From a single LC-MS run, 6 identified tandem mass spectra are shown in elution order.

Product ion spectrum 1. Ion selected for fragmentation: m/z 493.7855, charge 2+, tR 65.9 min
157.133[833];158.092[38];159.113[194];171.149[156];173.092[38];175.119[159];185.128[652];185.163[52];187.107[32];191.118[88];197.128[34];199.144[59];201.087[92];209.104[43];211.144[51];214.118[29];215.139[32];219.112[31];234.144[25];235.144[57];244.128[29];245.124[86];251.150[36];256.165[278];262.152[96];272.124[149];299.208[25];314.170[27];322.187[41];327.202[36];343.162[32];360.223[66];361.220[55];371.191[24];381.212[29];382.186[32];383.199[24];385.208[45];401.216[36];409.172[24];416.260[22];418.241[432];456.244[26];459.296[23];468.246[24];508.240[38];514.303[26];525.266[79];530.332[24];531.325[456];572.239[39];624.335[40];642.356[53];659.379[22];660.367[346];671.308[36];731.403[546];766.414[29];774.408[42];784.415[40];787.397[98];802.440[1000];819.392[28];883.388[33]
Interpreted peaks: 175.119 [y1] | 262.152 [y2] | 361.220 [y3] | 418.241 [y4] | 531.325 [y5] | 660.367 [y6] | 731.403 [y7] | 802.440 [y8] | 185.128 [b2] | 256.165 [b3] | 327.202 [b4] | 456.244 [b5] | 158.092 [y1-NH3] | 245.124 [y2-NH3] | 401.216 [y4-NH3] | 514.303 [y5-NH3] | 642.356 [y6-H2O] | 157.133 [a2] | 299.208 [a4] | 159.113 [internal-VS-CO] | 173.092 [internal-AE-CO] | 187.107 [internal-VS] | 201.087 [internal-AE] | 244.128 [internal-GVS] | 272.124 [internal-AAE] | 314.170 [internal-AEL] | 371.191 [internal-AELG] | 385.208 [internal-LAAE]
Possible sequences:
1) ALAAELGVSR 99%
Mass error: +0.8 ppm
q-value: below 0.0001
Species: Ruegeria pomeroyi
Probably mixed in: VVYVGSFSK (2+, m/z 493.27): 199.144 [b2] | 234.144 [y2] | 381.212 [y3] | 468.246 [y4] | 525.266 [y5] | 624.335 [y6] | 787.397 [y7]

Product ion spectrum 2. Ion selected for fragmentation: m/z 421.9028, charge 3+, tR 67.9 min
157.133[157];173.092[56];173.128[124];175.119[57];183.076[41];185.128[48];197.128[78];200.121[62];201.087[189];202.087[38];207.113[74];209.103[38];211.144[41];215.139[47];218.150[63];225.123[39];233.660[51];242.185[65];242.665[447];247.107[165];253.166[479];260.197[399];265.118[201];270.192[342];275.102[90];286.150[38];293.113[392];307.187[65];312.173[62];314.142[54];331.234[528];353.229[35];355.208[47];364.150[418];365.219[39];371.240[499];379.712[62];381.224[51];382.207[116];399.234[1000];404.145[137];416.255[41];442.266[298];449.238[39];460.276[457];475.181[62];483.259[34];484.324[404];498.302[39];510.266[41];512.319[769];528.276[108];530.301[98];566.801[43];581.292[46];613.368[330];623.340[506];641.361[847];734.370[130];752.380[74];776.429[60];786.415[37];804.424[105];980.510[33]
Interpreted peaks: 260.197 [y2] | 331.234 [y3] | 460.276 [y4] | 623.340 [y5] | 312.173 [y5 2+] | 752.380 [y6] | 270.192 [b2] | 399.234 [b3] | 200.121 [b3 2+] | 512.319 [b4] | 641.361 [b5] | 804.424 [b6] | 242.185 [y2-H2O] | 442.266 [y4-H2O] | 734.370 [y6-H2O] | 566.801 [y9-H2O 2+] | 253.166 [b2-NH3] | 381.224 [b3-H2O] | 382.207 [b3-NH3] | 786.415 [b6-H2O] | 371.240 [a3] | 484.324 [a4] | 613.368 [a5] | 776.429 [a6] | 157.133 [internal-AL-CO] | 173.092 [internal-EA-CO] | 183.076 [internal-EA-H2O] | 185.128 [internal-AL] | 201.087 [internal-EA] | 265.118 [internal-EY-CO] | 275.102 [internal-EY-H2O] | 286.150 [internal-RE] | 293.113 [internal-EY] | 364.150 [internal-YEA] | 528.276 [internal-RELE]
Possible sequences:
1) LRELEYEALK 99%
Mass error: -0.4 ppm
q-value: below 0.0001
Species: Ruegeria pomeroyi

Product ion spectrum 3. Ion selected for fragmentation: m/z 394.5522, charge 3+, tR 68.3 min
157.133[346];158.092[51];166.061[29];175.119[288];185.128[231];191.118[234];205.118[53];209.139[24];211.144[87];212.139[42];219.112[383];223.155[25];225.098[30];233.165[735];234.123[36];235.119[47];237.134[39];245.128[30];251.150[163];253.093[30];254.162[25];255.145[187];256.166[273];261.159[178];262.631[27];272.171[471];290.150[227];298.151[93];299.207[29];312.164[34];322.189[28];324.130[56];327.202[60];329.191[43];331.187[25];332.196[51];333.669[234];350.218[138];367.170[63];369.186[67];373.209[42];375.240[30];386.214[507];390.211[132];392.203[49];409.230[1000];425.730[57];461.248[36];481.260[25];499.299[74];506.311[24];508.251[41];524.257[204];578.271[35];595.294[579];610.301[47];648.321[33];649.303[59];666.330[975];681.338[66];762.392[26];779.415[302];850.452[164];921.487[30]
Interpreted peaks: 175.119 [y1] | 272.171 [y2] | 409.230 [y3] | 205.118 [y3 2+] | 524.257 [y4] | 262.631 [y4 2+] | 595.294 [y5] | 298.151 [y5 2+] | 666.330 [y6] | 333.669 [y6 2+] | 779.415 [y7] | 390.211 [y7 2+] | 850.452 [y8] | 425.730 [y8 2+] | 921.487 [y9] | 461.248 [y9 2+] | 261.159 [b2] | 332.196 [b3] | 158.092 [y1-NH3] | 254.162 [y2-H2O] | 255.145 [y2-NH3] | 392.203 [y3-NH3] | 578.271 [y5-NH3] | 648.321 [y6-H2O] | 649.303 [y6-NH3] | 762.392 [y7-NH3] | 233.165 [a2] | 157.133 [internal-AL-CO] | 185.128 [internal-AL] | 191.118 [internal-FA-CO] | 219.112 [internal-FA] | 225.098 [internal-DH-CO] | 235.119 [internal-HP] | 253.093 [internal-DH] | 256.166 [internal-AAL] | 290.150 [internal-FAA] | 324.130 [internal-ADH] | 327.202 [internal-AALA]
Possible sequences:
1) LFAALAADHPR 99%
Mass error: -0.4 ppm
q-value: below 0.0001
Species: Ruegeria pomeroyi

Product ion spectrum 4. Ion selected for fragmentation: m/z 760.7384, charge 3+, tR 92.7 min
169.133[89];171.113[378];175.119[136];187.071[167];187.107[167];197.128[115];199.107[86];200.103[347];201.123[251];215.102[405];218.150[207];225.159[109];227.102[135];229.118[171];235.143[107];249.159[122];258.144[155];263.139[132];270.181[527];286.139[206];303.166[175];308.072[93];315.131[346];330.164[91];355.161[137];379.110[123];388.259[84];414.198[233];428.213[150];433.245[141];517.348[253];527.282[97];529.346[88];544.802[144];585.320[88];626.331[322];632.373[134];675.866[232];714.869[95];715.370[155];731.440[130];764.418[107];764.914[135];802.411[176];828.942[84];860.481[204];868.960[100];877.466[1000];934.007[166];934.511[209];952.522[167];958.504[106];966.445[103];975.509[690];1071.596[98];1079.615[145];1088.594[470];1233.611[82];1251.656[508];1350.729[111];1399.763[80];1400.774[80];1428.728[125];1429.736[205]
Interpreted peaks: 218.150 [y2] | 388.259 [y4] | 802.411 [y8] | 958.504 [y9] | 1071.596 [y10] | 1399.763 [y13] | 764.418 [y14 2+] | 828.942 [y15 2+] | 877.466 [y16 2+] | 934.007 [y17 2+] | 215.102 [b2] | 286.139 [b3] | 414.198 [b4] | 527.282 [b5] | 201.123 [y2-NH3] | 868.960 [y16-NH3 2+] | 187.107 [a2] | 258.144 [a3] | 315.131 [internal-DAQ] | 355.161 [internal-PEQ] | 428.213 [internal-DAQL] | 764.914 [y14 2+ isotope] | 934.511 [y17 2+ isotope] | 1400.774 [y13 isotope]
Possible sequences:
1) VDAQLPEQTNLLRPGMEGIAK 99%
Mass error: -0.4 ppm
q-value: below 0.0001
Species: Ruegeria pomeroyi
Probably mixed in: GIVYIDEVDKITR (2+, m/z 760.92): 171.113 [b2] | 175.119 [y1] | 270.181 [b3] | 433.245 [b4] | 517.348 [y4] | 632.373 [y5] | 731.440 [y6] | 860.481 [y7] | 975.509 [y8] | 1088.594 [y9] | 1251.656 [y10] | 1350.729 [y11]

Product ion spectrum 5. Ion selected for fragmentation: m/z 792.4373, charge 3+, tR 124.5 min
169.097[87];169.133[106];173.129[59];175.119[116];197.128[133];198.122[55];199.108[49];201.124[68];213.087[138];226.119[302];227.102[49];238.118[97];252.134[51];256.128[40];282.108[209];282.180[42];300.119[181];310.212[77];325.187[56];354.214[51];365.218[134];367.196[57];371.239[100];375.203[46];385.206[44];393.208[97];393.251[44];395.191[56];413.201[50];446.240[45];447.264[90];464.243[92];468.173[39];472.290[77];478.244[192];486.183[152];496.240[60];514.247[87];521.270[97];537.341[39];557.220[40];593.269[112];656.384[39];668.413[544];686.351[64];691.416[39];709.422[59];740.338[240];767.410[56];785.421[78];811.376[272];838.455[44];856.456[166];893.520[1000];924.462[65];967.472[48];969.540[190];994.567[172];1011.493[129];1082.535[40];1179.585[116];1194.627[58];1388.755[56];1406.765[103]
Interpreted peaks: 175.119 [y1] | 371.239 [y3] | 472.290 [y4] | 668.413 [y6] | 893.520 [y8] | 447.264 [y8 2+] | 994.567 [y9] | 1406.765 [y13] | 227.102 [b2] | 686.351 [b7] | 785.421 [b8] | 856.456 [b9] | 969.540 [b10] | 354.214 [y3-NH3] | 1388.755 [y13-H2O] | 521.270 [b6-H2O] | 767.410 [b8-H2O] | 199.108 [a2] | 169.097 [internal-PA] | 169.133 [internal-PV-CO] | 173.129 [internal-SL-CO] | 197.128 [internal-PV] | 198.122 [internal-PQ-CO] | 201.124 [internal-SL] | 213.087 [internal-PD] | 226.119 [internal-PQ] | 282.108 [internal-PDS-H2O] | 282.180 [internal-PAL] | 300.119 [internal-PDS] | 375.203 [internal-AGFV] | 413.201 [internal-LPDS]
Possible sequences:
1) EPALAGFVALPDSLTPQPVTPVR 99%
Mass error: +0.2 ppm
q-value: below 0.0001
Species: Ruegeria pomeroyi
Probably mixed in: AGVPVLTAPEGSDPASLAFDAMTR (3+, m/z 791.73): 325.187 [b4] | 478.244 [y4] | 537.341 [b6] | 593.269 [y5] | 709.422 [b8] | 740.338 [y6] | 811.376 [y7] | 924.462 [y8] | 1011.493 [y9] | 1082.535 [y10] | 1179.585 [y11]

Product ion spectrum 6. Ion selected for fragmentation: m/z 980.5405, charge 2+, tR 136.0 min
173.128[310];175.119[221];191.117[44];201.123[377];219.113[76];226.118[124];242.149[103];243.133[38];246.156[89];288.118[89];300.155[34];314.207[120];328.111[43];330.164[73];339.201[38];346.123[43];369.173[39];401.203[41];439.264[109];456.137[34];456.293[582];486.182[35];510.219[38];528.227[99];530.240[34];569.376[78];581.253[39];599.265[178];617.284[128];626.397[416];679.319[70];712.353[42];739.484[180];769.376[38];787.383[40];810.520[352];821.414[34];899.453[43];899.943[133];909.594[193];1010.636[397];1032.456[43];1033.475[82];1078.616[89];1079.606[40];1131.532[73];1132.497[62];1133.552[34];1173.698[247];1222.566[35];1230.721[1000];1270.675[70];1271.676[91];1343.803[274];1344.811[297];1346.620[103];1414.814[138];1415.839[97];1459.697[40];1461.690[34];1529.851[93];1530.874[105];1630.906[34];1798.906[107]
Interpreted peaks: 175.119 [y1] | 456.293 [y4] | 569.376 [y5] | 626.397 [y6] | 739.484 [y7] | 810.520 [y8] | 909.594 [y9] | 1010.636 [y10] | 1173.698 [y11] | 1230.721 [y12] | 1343.803 [y13] | 1630.906 [y16] | 201.123 [b2] | 330.164 [b3] | 787.383 [b8] | 439.264 [y4-NH3] | 528.227 [b5-H2O] | 599.265 [b6-H2O] | 712.353 [b7-H2O] | 769.376 [b8-H2O] | 1033.475 [b10-H2O] | 173.128 [a2] | 242.149 [internal-ALG] | 243.133 [internal-LE] | 288.118 [internal-TDA] | 300.155 [internal-DAL] | 328.111 [internal-ETD-H2O] | 339.201 [internal-GLPA] | 346.123 [internal-ETD] | 401.203 [internal-TDAL] | 1344.811 [y13 isotope]
Possible sequences:
1) SLETDALGYTVALGLPALR 99%
Mass error: -0.6 ppm
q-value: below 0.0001
Species: Ruegeria pomeroyi
Probably mixed in: FAQDDGGAYLTPQILTNVTHDMEIMR (3+, m/z 979.47): 219.113 [b2] | 1032.456 [y8] | 1131.532 [y9] | 1346.620 [y11] | 1459.697 [y12]

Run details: Species listed for the study: Alteromonas macleodii and Ruegeria pomeroyi DSS-3. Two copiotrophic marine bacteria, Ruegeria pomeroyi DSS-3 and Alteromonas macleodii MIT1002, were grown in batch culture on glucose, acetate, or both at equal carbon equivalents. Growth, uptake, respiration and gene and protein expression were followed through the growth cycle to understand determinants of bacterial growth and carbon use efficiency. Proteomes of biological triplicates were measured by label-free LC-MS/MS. The sample: strain: DSS-3; material: cells; medium: acetate. Proteolytic enzyme: trypsin. Instrument = Orbitrap Fusion.